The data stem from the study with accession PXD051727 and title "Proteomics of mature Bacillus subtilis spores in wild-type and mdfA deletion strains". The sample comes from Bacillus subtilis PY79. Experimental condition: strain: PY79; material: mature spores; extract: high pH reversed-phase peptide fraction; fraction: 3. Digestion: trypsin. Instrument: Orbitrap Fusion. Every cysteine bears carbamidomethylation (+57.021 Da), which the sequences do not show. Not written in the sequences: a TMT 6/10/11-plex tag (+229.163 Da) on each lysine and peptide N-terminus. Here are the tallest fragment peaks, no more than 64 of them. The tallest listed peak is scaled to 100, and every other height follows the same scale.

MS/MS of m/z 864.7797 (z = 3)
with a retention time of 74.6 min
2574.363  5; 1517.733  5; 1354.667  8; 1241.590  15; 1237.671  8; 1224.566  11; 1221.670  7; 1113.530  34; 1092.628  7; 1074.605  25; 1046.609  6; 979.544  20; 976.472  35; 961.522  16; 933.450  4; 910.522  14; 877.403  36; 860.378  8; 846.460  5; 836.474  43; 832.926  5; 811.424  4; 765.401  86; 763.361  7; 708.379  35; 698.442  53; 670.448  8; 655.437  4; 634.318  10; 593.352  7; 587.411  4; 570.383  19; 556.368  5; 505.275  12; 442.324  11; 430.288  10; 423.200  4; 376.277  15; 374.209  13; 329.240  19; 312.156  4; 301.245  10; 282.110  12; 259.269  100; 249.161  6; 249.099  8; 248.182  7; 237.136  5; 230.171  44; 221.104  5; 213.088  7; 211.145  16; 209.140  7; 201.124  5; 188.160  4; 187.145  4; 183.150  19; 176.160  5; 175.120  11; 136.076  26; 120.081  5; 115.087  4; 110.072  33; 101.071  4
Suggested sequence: VTYN[Deamidated]GVPIYIQHVNEETGTAR selected as M+1 (fairly confident)
Mods: deamidation on N4
Elemental formula: C112[13C]4H180N29[15N]O37
Calculated monoisotopic mass: 2590.3230 Da
Intensity explained: 59%
Species: Bacillus subtilis
Stretches of unproven order: V6-P7, T17-A20
Explained peaks: Q immonium (101.071) | H immonium (110.072) | Y immonium (136.076) | y1 (175.120) | internal PI-CO (183.150) | internal HV-CO (209.140) | internal PI (211.145) | whole tag (230.171) | internal HV (237.136) | a1 (301.245) | b1 (329.240) | internal PIY (374.209) | b2 (430.288) | y5 (505.275) | b3 (593.352) | y6 (634.318) | b4 (708.379) | y7 (763.361) | b5 (765.401) | b6-H2O (846.460) | y8-NH3 (860.378) | y8 (877.403) | b7 (961.522) | y9 (976.472) | a8 (1046.609) | b8 (1074.605) | y10 (1113.530) | y11-NH3 (1224.566) | b9 (1237.671) | y11 (1241.590) | y12 (1354.667) | y13 (1517.733)